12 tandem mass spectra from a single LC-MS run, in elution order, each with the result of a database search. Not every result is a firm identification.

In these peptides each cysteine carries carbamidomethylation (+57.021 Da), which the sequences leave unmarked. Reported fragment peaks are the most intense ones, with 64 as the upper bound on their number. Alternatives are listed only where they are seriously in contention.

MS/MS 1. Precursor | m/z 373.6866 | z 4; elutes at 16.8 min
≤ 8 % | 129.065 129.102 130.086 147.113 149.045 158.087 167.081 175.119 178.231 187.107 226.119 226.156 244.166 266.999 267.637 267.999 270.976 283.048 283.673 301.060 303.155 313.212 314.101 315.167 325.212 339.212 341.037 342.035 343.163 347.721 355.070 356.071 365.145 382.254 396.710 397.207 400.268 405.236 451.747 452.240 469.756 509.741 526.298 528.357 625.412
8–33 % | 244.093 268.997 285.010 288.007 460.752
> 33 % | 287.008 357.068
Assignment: AGDVLEDS[Phospho]PKRPK
Confidence: highly likely
Peak labels: 147.113 = y1, 244.166 = y2, 400.268 = y3, 528.357 = y4, 625.412 = y5, 313.212 = y5 2+, 396.710 = y6 2+, 303.155 = y7 3+, 129.065 = b2, 244.093 = b3, 343.163 = b4, 129.102 = y1-H2O, 130.086 = y1-NH3, 226.156 = y2-H2O, 382.254 = y3-H2O, 347.721 = y6-H3PO4 2+, 405.236 = y7-H3PO4 2+, 469.756 = y8-H3PO4 2+, 509.741 = y8-H2O 2+, 526.298 = y9-H3PO4 2+, 315.167 = a4

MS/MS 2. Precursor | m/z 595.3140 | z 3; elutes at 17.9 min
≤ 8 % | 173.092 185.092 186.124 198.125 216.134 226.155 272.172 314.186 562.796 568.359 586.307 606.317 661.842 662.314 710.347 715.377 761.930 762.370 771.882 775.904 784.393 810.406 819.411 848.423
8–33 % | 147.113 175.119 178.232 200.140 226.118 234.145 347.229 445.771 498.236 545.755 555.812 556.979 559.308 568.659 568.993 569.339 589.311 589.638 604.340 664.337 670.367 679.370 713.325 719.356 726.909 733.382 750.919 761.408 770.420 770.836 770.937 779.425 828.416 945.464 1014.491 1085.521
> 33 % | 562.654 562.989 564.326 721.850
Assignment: KGPTRPPRPGT[Phospho]PDLSK
Confidence: highly likely
Alternative assignments: KGPT[Phospho]RPPRPGTPDLSK - less likely
The site of the modification is ambiguous.
Peak labels (first sequence): 147.113 = y1, 234.145 = y2, 347.229 = y3, 559.308 = y5, 828.416 = y15 2+, 186.124 = b2, 445.771 = b8 2+, 661.842 = b12 2+, 719.356 = b13 2+, 819.411 = b15 2+, 216.134 = y2-H2O, 750.919 = y14-H3PO4 2+, 779.425 = y15-H3PO4 2+, 564.326 = b11-H3PO4 2+, 670.367 = b13-H3PO4 2+, 710.347 = b13-H2O 2+, 726.909 = b14-H3PO4 2+, 770.420 = b15-H3PO4 2+, 810.406 = b15-H2O 2+, 562.654 = prec-H3PO4 3+, 589.311 = prec-H2O 3+, 589.638 = prec-NH3 3+, 562.989 = prec-H3PO4 3+ isotope

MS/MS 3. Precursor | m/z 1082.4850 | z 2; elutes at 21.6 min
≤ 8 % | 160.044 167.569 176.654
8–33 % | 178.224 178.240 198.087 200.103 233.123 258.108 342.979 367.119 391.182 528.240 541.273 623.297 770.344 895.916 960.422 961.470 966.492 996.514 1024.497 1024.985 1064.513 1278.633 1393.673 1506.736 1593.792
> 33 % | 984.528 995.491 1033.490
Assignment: GSAQESLDTIS[Phospho]PKNQHDEK
Confidence: almost certain
Peak labels: 391.182 = y3, 528.240 = y4, 770.344 = y6, 995.491 = y8, 1064.513 = y9-H3PO4, 1278.633 = y11-H3PO4, 1393.673 = y12-H3PO4, 1506.736 = y13-H3PO4, 1593.792 = y14-H3PO4, 961.470 = y17-H3PO4 2+, 198.087 = b3-H2O, 895.916 = b17-H3PO4 2+, 960.422 = b18-H3PO4 2+, 1033.490 = prec-H3PO4 2+, 200.103 = internal AQ, 258.108 = internal QE

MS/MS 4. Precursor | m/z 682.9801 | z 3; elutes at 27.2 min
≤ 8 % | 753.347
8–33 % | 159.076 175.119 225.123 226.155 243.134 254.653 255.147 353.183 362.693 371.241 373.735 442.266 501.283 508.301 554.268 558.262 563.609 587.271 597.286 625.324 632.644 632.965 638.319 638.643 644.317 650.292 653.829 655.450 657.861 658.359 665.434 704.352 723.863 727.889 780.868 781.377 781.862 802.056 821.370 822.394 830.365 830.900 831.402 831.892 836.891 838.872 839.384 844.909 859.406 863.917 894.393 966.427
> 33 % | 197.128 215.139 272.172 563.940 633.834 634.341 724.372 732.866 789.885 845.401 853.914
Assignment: EIQNGTLRES[Phospho]DSEHVPR
Confidence: almost certain
Peak labels: 175.119 = y1, 272.172 = y2, 371.241 = y3, 508.301 = y4, 254.653 = y4 2+, 724.372 = y6, 362.693 = y6 2+, 753.347 = y12 2+, 781.862 = y13 2+, 838.872 = y14 2+, 243.134 = b2, 255.147 = y2-NH3, 597.286 = y10-H3PO4 2+, 653.829 = y11-H3PO4 2+, 704.352 = y12-H3PO4 2+, 732.866 = y13-H3PO4 2+, 789.885 = y14-H3PO4 2+, 830.365 = y14-NH3 2+, 853.914 = y15-H3PO4 2+, 894.393 = y15-NH3 2+, 225.123 = b2-H2O, 353.183 = b3-H2O, 215.139 = a2, 159.076 = internal GT, 197.128 = internal VP

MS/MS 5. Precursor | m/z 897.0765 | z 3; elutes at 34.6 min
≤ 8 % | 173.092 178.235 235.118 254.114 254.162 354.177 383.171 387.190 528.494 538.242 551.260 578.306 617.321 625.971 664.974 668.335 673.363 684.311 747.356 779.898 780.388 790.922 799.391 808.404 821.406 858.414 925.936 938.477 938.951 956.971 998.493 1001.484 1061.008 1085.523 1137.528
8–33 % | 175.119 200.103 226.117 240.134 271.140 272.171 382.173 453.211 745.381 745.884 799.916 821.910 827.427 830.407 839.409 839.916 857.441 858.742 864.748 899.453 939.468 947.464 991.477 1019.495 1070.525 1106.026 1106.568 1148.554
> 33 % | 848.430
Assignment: [Gln->pyro-Glu]-QAAQATGSPHTS[Phospho]PTHGGGRPMPMPVR
Confidence: more likely than not
Peak labels: 175.119 = y1, 827.427 = y7, 745.381 = y14 2+, 254.114 = b3, 382.173 = b4, 453.211 = b5, 779.898 = y15-H3PO4 2+, 830.407 = y16-H3PO4 2+, 947.464 = y18-H3PO4 2+, 1019.495 = y20-H3PO4 2+, 226.117 = a3, 354.177 = a4, 271.140 = internal AAQ, 745.884 = y14 2+ isotope

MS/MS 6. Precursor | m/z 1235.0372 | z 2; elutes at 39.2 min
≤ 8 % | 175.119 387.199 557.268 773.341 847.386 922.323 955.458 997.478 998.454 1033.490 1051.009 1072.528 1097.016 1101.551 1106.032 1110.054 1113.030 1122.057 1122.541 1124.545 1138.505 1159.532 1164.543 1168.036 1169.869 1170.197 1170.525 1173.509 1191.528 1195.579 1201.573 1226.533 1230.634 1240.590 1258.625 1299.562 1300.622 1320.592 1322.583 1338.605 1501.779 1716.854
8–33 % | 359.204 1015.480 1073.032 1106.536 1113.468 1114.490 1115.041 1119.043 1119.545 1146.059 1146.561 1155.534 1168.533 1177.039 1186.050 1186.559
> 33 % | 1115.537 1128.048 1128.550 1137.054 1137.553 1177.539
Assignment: ETRTS[Phospho]SESIVSVPASSTSGS[Phospho]PSR
Confidence: less likely
Alternative assignments: ETRT[Phospho]SSESIVSVPASSTSGS[Phospho]PSR - less likely; ETRTSSES[Phospho]IVSVPASSTSGS[Phospho]PSR - less likely; ETRTSS[Phospho]ESIVSVPASSTSGS[Phospho]PSR - less likely
The site of the modification is ambiguous.
Peak labels (first sequence): 175.119 = y1, 359.204 = y3, 1113.468 = y11, 1299.562 = y13, 387.199 = b3, 1170.525 = b10, 847.386 = y9-H3PO4, 1015.480 = y11-H3PO4, 1201.573 = y13-H3PO4, 1716.854 = y18-H3PO4, 557.268 = b5-H3PO4, 773.341 = b7-H3PO4, 1072.528 = b10-H3PO4, 1258.625 = b12-H3PO4, 1338.605 = b12-H2O, 1186.050 = prec-H3PO4 2+, 1226.533 = prec-NH3 2+, 1186.559 = prec-H3PO4 2+ isotope

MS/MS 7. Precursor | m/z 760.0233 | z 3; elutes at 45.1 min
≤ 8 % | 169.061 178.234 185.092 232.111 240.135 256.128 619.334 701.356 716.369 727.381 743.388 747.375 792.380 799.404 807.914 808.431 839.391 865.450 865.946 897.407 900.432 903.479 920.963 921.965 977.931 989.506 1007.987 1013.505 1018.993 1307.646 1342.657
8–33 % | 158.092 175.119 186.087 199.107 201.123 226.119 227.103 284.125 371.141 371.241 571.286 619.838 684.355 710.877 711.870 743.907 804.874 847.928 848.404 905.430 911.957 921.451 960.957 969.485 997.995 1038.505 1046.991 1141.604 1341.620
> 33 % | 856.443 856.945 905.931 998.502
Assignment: NAGPEPETSRPSPLGSYS[Phospho]PVR
Confidence: more likely than not
Alternative assignments: NAGPEPETSRPSPLGS[Phospho]YSPVR - less likely
The site of the modification is ambiguous.
Peak labels (first sequence): 175.119 = y1, 371.241 = y3, 792.380 = y14 2+, 905.430 = y16 2+, 1046.991 = y19 2+, 186.087 = b2, 747.375 = y7-H3PO4, 1141.604 = y11-H3PO4, 743.388 = y14-H3PO4 2+, 807.914 = y15-H3PO4 2+, 856.443 = y16-H3PO4 2+, 920.963 = y17-H3PO4 2+, 969.485 = y18-H3PO4 2+, 997.995 = y19-H3PO4 2+, 169.061 = b2-NH3, 158.092 = a2, 226.119 = internal AGP, 284.125 = internal GPE, 571.286 = internal PETSR, 856.945 = y16-H3PO4 2+ isotope, 905.931 = y16 2+ isotope, 998.502 = y19-H3PO4 2+ isotope

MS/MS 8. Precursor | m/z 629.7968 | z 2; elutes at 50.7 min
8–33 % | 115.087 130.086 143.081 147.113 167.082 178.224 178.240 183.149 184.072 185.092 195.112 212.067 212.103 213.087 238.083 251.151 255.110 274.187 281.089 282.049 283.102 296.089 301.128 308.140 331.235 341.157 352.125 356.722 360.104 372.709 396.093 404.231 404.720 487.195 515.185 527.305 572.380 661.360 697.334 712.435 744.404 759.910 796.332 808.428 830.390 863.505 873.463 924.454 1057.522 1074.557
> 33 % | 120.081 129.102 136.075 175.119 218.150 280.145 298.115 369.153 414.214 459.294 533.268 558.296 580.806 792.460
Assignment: NS[Phospho]NAYGIGALAK
Confidence: almost certain
Peak labels: 147.113 = y1, 218.150 = y2, 331.235 = y3, 459.294 = y5, 572.380 = y6, 792.460 = y8, 863.505 = y9, 282.049 = b2, 396.093 = b3, 129.102 = y1-H2O, 130.086 = y1-NH3, 184.072 = b2-H3PO4, 298.115 = b3-H3PO4, 369.153 = b4-H3PO4, 830.390 = b9-H3PO4, 580.806 = prec-H3PO4 2+, 136.075 = Imm-Y

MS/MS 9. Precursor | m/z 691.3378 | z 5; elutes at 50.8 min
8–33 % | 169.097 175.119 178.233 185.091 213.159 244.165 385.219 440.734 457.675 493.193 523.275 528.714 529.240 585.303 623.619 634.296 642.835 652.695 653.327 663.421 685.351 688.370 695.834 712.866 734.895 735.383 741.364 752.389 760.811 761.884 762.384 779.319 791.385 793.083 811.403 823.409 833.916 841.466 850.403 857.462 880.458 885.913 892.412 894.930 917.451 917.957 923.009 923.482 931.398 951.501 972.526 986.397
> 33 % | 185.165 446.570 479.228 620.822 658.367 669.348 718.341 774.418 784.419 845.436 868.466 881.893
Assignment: ASRPLS[Phospho]ASQPSLPHGVPAPSPAASARPASSST[Phospho]PR
Confidence: less likely
Alternative assignments: ASRPLS[Phospho]ASQPSLPHGVPAPSPAASARPASSS[Phospho]TPR - less likely; AS[Phospho]RPLSASQPSLPHGVPAPSPAASARPASSST[Phospho]PR - less likely; ASRPLS[Phospho]ASQPSLPHGVPAPSPAASARPASS[Phospho]STPR - less likely
The site of the modification is ambiguous.
Peak labels (first sequence): 175.119 = y1, 634.296 = y12 2+, 718.341 = y14 2+, 479.228 = y14 3+, 917.451 = b18 2+, 585.303 = y12-H3PO4 2+, 620.822 = y13-H3PO4 2+, 669.348 = y14-H3PO4 2+, 712.866 = y15-H3PO4 2+, 845.436 = y18-H3PO4 2+, 885.913 = y18-NH3 2+, 923.482 = y20-H3PO4 2+, 880.458 = b9-H3PO4, 440.734 = b9-H3PO4 2+, 529.240 = b10-H2O 2+, 734.895 = b15-H3PO4 2+, 784.419 = b16-H3PO4 2+, 868.466 = b18-H3PO4 2+, 917.957 = b18 2+ isotope

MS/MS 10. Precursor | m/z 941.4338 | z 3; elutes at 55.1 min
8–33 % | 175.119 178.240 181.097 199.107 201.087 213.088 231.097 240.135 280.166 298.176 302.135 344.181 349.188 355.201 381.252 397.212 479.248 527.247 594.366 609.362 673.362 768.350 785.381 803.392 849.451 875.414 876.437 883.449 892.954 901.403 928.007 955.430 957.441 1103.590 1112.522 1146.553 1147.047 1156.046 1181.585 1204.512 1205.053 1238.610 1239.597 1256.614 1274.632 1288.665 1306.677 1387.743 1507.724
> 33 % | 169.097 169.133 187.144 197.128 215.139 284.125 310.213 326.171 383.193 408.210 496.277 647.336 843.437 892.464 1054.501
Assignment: LTEAPSCSVSISHVGPIADSS[Phospho]PAASSSK
Confidence: about even
Alternative assignments: LTEAPSCSVSISHVGPIADS[Phospho]SPAASSSK - less likely
The site of the modification is ambiguous.
Peak labels (first sequence): 408.210 = y4, 479.248 = y5, 647.336 = y7, 215.139 = b2, 344.181 = b3, 803.392 = y9-H3PO4, 1256.614 = y14-H3PO4, 197.128 = b2-H2O, 326.171 = b3-H2O, 397.212 = b4-H2O, 1507.724 = b15-H2O, 187.144 = a2, 240.135 = internal PAA, 284.125 = internal TEA-H2O, 302.135 = internal TEA

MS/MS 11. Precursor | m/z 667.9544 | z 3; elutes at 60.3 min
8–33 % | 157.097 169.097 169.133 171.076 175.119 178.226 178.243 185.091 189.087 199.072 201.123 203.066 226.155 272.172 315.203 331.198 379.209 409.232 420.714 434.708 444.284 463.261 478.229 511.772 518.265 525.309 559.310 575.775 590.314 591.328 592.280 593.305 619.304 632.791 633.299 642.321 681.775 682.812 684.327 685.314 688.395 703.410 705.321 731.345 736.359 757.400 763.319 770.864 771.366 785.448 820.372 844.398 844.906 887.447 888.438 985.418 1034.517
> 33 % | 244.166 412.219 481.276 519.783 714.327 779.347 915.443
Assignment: ESFLYRSDS[Phospho]DYDLSPK
Confidence: about even
Alternative assignments: ESFLYRS[Phospho]DSDYDLSPK - about even
The site of the modification is ambiguous.
Peak labels (first sequence): 244.166 = y2, 331.198 = y3, 444.284 = y4, 559.310 = y5, 681.775 = y11 2+, 763.319 = y12 2+, 226.155 = y2-H2O, 157.097 = y3-H2O 2+, 820.372 = y7-NH3, 632.791 = y11-H3PO4 2+, 714.327 = y12-H3PO4 2+, 770.864 = y13-H3PO4 2+, 844.398 = y14-H3PO4 2+, 199.072 = b2-H2O, 189.087 = a2, 771.366 = y13-H3PO4 2+ isotope, 844.906 = y14-H3PO4 2+ isotope

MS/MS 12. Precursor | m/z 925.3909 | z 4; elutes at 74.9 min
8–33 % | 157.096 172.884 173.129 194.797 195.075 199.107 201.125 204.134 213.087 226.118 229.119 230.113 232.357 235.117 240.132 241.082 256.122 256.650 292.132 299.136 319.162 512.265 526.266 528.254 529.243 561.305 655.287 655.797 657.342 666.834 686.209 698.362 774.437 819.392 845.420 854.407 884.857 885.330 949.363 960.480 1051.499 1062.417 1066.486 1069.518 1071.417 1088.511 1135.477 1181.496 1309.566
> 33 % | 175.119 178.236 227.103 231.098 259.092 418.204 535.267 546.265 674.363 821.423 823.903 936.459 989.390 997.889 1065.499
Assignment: EEIDKFGIHVYQFPECDS[Phospho]DEDEDFKQQDR
Confidence: almost certain
Peak labels: 175.119 = y1, 418.204 = y3, 546.265 = y4, 674.363 = y5, 821.423 = y6, 936.459 = y7, 1065.499 = y8, 1309.566 = y10, 655.287 = y10 2+, 259.092 = b2, 819.392 = b7, 1069.518 = b9, 535.267 = b9 2+, 528.254 = y4-H2O, 529.243 = y4-NH3, 657.342 = y5-NH3, 949.363 = y15-H3PO4 2+, 997.889 = y16-H3PO4 2+, 1071.417 = y17-H3PO4 2+, 241.082 = b2-H2O, 526.266 = b9-H2O 2+, 231.098 = a2, 199.107 = internal PE-CO, 201.125 = internal ID-CO, 227.103 = internal PE, 229.119 = internal ID

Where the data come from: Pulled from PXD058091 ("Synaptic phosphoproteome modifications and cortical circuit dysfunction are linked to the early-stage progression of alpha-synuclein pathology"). Species sampled: Mus musculus. The sample was digested using trypsin. Measured on Orbitrap Fusion Lumos (HCD).